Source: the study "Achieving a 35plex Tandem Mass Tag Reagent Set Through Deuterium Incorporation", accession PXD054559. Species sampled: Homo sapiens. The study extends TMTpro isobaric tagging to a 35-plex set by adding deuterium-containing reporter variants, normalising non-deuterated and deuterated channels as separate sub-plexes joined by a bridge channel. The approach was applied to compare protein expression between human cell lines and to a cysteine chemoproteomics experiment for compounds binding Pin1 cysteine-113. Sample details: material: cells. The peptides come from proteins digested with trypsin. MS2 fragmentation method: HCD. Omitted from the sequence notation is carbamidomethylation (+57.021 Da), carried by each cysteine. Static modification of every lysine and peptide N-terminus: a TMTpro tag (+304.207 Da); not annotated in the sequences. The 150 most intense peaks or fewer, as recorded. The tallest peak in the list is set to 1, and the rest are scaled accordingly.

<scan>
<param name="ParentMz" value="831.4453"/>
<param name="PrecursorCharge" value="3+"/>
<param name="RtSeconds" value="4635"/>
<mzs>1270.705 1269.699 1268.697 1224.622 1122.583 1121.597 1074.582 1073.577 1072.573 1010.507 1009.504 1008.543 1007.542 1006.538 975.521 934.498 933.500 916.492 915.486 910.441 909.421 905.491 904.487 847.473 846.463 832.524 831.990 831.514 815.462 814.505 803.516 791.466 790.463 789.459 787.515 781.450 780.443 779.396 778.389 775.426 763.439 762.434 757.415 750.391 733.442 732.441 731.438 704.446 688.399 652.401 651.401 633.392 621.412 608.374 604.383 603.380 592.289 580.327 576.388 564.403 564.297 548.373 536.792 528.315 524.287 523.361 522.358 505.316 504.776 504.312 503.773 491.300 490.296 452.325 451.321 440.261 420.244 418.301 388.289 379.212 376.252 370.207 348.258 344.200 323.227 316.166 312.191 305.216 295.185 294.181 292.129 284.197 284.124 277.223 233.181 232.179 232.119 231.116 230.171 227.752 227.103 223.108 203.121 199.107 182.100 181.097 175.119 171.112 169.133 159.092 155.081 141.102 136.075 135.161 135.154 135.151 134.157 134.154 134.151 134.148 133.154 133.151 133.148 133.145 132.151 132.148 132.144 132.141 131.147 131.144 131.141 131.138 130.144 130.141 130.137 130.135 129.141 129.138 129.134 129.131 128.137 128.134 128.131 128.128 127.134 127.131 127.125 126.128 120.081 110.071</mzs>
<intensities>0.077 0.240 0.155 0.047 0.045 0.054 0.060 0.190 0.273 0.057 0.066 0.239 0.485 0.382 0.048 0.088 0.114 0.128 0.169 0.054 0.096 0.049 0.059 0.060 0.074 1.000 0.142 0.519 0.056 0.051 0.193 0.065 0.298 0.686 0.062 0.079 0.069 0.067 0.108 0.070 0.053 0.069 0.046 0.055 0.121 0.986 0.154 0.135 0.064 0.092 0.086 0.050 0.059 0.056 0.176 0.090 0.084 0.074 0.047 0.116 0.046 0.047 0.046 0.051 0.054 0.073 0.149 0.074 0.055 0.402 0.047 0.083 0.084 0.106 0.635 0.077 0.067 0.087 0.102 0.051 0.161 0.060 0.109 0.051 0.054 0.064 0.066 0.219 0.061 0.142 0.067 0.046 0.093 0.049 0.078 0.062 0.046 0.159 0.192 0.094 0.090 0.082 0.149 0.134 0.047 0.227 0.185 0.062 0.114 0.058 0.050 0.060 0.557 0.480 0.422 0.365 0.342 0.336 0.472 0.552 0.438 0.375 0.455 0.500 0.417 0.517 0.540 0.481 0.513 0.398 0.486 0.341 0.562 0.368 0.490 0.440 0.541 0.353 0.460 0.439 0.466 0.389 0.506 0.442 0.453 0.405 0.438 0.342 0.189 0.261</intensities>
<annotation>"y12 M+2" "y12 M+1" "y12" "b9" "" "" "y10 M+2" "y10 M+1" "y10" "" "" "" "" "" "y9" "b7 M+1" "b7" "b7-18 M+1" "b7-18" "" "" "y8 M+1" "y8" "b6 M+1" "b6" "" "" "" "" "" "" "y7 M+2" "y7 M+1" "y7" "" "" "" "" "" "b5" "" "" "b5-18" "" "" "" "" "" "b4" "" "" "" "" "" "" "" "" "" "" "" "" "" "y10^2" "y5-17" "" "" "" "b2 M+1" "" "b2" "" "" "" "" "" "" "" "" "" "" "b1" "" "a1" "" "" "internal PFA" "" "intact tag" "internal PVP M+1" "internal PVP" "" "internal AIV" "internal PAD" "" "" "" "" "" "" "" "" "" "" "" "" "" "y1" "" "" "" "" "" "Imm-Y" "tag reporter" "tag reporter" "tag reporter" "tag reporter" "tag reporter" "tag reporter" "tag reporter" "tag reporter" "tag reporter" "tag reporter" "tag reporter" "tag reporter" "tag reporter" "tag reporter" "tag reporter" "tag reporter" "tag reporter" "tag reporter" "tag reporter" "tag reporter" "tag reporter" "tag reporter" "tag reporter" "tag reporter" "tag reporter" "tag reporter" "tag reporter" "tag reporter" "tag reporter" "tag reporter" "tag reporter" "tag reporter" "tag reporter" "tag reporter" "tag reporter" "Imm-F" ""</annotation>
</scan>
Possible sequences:
#1 AQPSSASYQPVPADPFAIVSR (very strong)
PTMs: only the fixed ones
Formula: C106[13C]7H175N27[15N]2O34
Monoisotopic mass: 2491.3032 Da
Error: +4.4 ppm
Backbone bonds with an ion: 12 of 20
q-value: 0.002
Protein match: Angiomotin (AMOT, Q4VCS5)
Location: 413-433
Measured neutral mass: 2491.314 Da